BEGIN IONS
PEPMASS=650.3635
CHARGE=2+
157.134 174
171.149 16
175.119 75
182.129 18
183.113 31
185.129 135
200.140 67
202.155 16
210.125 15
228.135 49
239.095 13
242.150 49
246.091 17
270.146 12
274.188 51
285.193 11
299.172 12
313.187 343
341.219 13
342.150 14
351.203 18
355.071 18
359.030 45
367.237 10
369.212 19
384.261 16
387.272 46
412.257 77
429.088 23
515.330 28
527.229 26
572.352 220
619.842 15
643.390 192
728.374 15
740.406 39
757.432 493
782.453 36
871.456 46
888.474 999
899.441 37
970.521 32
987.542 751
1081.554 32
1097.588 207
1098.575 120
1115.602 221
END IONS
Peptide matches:
1. ALQVMNAGQIVR (prob. 0.99)
Modified residues: none | Precursor mass error: -0.3 ppm | Explained intensity: 86% | Bond coverage: 10 of 11 | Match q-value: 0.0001 | Neutral mass: 1298.712 Da
Ions assigned:
ion	m/z
y1 +R	175.119
y2 +V	274.188
y3 +I	387.272
y4 +Q	515.330
y5 +G	572.352
y6 +A	643.390
y7 +N	757.432
y8 +M	888.474
y9 +V	987.542
y10 +Q	1115.602
b2 +AL	185.129
b3 +Q	313.187
b4 +V	412.257
b7 +MNA	728.374
y7-NH3	740.406
y9-NH3	970.521
y10-NH3	1098.575
a2	157.134
a3	285.193
a4	384.261
internal-QV-CO	200.140
internal-QV	228.135
internal-LQ	242.150
internal-MN	246.091
internal-GQI	299.172
internal-LQV	341.219

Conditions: Organisms in this study: Spodoptera frugiperda and Trichoplusia ni. Recorded for this sample: strain: High Five; material: cells; extract: tryptic peptides, high pH reversed-phase prefractionated; method: MaxQuant Andromeda peak list, HCD FTMS. Proteins were digested with trypsin. Fragment peaks have been charge-reduced to 1+ wherever their charge could be determined.